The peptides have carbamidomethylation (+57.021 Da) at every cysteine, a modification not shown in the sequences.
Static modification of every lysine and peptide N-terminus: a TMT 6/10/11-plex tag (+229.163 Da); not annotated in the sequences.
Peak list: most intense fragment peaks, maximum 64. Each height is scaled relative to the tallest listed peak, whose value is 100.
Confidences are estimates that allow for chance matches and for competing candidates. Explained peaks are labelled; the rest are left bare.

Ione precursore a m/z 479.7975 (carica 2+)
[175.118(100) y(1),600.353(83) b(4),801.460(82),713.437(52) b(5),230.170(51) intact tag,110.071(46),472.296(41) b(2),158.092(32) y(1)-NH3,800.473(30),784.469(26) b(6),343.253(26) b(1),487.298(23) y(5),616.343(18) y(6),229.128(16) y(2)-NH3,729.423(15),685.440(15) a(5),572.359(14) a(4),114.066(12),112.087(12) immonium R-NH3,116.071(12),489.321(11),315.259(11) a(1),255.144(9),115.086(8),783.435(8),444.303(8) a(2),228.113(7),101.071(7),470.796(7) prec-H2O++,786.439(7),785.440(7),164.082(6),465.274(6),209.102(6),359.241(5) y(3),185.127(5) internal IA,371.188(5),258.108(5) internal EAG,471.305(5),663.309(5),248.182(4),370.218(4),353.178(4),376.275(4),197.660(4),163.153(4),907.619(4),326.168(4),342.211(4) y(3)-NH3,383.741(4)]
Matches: {"LEAGIAR": "90%"}
Precursor mass error: -0.6 ppm
Explained intensity: 63%
Bonds covered: 5 of 6
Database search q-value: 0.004
From protein: Unc-13 homolog D (UNC13D, A0A8V1AQ62)

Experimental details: The sample analysed here came from Gallus gallus. Recorded for this sample: strain: specific-pathogen-free chicken; material: bursa of Fabricius; fraction: 5. The proteins had been digested by trypsin. Fragmentation was carried out by HCD, with Q Exactive Plus as the instrument.